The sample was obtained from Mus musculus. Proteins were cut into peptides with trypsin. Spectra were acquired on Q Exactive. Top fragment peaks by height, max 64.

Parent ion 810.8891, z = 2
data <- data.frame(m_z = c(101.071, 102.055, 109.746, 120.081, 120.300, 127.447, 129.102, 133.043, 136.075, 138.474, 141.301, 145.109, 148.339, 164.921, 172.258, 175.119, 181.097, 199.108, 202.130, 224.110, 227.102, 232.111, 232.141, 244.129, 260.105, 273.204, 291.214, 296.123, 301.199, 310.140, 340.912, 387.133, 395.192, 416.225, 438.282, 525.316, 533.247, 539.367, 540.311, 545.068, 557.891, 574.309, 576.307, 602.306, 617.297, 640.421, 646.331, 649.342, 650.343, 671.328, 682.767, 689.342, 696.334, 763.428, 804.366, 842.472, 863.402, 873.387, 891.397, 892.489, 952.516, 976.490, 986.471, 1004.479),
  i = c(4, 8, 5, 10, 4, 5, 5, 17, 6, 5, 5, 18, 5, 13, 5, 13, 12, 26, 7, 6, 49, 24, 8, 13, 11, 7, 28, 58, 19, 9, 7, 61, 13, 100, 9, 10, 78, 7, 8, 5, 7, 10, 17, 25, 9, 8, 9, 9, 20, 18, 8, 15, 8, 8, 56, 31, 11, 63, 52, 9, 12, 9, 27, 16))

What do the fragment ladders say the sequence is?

In neutral form, the 2+ precursor at m/z 810.8891 has a mass of 1619.764 Da.

Beginning at a proton (1.007), read the b ions from the N-terminus:
b1 202.130: +201.123 = G with the terminal +144.10
b2 301.199: +99.069 = V
b3 416.225: +115.026 = D
b4 602.306: +186.081 = W
b5 689.342: +87.036 = S
b6 804.366: +115.024 = D
b7 891.397: +87.031 = S
b8 1004.479: +113.082 = L/I
End of the b ladder to MH+ - H2O: 598.28 = residues not identified by this step

These steps get as far as (+144.10)-GVDWSDSL<gap 598.28>, leaving the gaps open. Each L may be isoleucine.

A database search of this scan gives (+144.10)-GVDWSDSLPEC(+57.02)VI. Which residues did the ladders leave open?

PEC(+57.02)VI weighs 598.278, for the gap of 598.28.
Its calculated mass is 1619.762 Da, and the precursor gives 1619.764.

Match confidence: 0.99
Fragment matches:
102.055 → E immonium
133.043 → C(cam) immonium
145.109 → tag ion
202.130 → b(1)
273.204 → a(2)
301.199 → b(2)
387.133 → internal PEC(+57.02)
416.225 → b(3)
574.309 → a(4)
602.306 → b(4)
617.297 → y(5)
671.328 → b(5)-H2O
689.342 → b(5)
804.366 → b(6)
863.402 → a(7)
873.387 → b(7)-H2O
891.397 → b(7)
976.490 → a(8)
986.471 → b(8)-H2O
1004.479 → b(8)